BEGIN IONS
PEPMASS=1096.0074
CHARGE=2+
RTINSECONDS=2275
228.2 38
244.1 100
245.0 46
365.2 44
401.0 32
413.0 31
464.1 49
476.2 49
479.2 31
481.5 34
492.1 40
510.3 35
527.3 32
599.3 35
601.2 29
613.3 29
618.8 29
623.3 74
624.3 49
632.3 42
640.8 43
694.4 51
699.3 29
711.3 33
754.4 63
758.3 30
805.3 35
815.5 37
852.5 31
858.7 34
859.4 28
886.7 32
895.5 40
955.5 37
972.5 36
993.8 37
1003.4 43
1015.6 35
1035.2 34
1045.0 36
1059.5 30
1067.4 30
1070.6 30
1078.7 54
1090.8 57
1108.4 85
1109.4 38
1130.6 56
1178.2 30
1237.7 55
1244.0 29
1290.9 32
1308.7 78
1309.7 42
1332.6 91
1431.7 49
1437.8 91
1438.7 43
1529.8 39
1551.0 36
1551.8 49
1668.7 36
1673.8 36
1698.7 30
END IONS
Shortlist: {"GGYTDFIEAEN(+0.98)GEIALAEYK": "95%"}
Mods: deamidation on N11
Molecular formula: C98H143N21O36
Error: -0.1 ppm
Intensity explained: 28%
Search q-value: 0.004
Peak assignments:
1437.8 → y13
1108.4 → y10
1308.7 → y12
623.3 → y5
754.4 → b7
1237.7 → y11
694.4 → y6
476.2 → b5-H2O
1438.7 → y13 13C
1309.7 → y12 13C
1109.4 → y10 13C
1551.0 → y14
510.3 → y4
613.3 → a6

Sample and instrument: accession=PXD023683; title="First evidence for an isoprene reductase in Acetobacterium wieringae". Conditions of this sample: organism: enrichment culture (Acetobacterium wieringae and Comamonas sp.); material: cells; medium: H2/bicarbonate minimal medium; treatment: no isoprene; time: 10 days. Protease used: trypsin. Acquired on Orbitrap Fusion Lumos with HCD. Fragment tolerance: 0.5 m/z.